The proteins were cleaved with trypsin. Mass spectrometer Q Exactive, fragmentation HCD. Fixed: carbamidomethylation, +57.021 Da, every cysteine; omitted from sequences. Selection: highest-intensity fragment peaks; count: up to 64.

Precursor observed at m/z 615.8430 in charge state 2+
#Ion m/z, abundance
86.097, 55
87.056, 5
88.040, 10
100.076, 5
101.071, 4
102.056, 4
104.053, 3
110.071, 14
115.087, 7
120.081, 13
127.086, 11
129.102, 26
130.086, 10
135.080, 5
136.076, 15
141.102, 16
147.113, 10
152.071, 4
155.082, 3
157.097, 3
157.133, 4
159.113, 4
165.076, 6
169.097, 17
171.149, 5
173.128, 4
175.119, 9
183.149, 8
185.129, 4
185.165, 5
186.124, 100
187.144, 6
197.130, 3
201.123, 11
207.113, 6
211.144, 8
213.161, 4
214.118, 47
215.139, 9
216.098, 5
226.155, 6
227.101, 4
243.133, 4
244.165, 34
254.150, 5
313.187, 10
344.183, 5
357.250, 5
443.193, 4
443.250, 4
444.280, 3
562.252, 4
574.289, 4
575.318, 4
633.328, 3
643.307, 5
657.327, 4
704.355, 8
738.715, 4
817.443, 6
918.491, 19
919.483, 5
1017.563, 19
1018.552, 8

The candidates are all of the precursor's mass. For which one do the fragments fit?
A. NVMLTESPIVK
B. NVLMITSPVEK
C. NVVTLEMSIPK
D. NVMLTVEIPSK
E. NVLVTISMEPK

Answer: C
Looking at matched b and y ions, we get 3 for A, 3 for B, 11 for C, 4 for D and 5 for E.

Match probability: 0.99
Fragment ions: immonium L/I = 86.097 | a1 = 87.056 | immonium E = 102.056 | immonium M = 104.053 | y1-H2O = 129.102 | y1-NH3 = 130.086 | y1 = 147.113 | int(VT-CO) = 173.128 | int(IP-CO) = 183.149 | a2 = 186.124 | int(TL-CO) = 187.144 | int(TL-H2O) = 197.130 | int(VT) = 201.123 | int(IP) = 211.144 | b2 = 214.118 | int(TL) = 215.139 | y2-H2O = 226.155 | int(LE) = 243.133 | y2 = 244.165 | b3 = 313.187 | int(TLE) = 344.183 | y3 = 357.250 | int(VTLE) = 443.250 | y4 = 444.280 | y5 = 575.318 | y6 = 704.355 | y7 = 817.443 | y8 = 918.491 | y9 = 1017.563